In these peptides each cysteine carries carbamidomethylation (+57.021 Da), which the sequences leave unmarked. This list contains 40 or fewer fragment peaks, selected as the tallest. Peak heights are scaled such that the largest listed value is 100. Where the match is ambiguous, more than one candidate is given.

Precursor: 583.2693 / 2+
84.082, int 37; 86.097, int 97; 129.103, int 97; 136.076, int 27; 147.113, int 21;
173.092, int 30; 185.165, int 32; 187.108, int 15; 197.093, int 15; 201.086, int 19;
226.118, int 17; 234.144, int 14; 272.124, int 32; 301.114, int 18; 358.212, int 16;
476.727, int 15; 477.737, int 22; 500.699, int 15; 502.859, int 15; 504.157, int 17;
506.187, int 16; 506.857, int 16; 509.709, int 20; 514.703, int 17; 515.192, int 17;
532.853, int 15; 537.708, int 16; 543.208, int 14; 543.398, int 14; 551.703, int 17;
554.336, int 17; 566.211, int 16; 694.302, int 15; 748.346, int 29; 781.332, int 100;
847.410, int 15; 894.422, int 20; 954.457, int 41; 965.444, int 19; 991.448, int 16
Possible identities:
  EAALSSSGNDSK [0.99]
Monoisotopic mass: 1164.5259 Da; Mass error: -1.6 ppm; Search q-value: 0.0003; Source protein: Myosin-2 (MYO2, P19524); Protein's organism: Saccharomyces cerevisiae; Measured neutral mass: 1164.524 Da; Order not fixed by the main ion series: E1-A2, S6-D10
Peak annotations: [(147.113, "y1"), (234.144, "y2"), (694.302, "y7"), (781.332, "y8"), (894.422, "y9"), (965.444, "y10"), (201.086, "b2"), (272.124, "b3"), (129.103, "y1-18"), (173.092, "a2"), (84.082, "imm(K-17)"), (86.097, "imm(L/I)")]

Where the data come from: The sample was obtained from Saccharomyces cerevisiae. The protease here was trypsin. Precursors were fragmented using HCD; instrument: Q Exactive.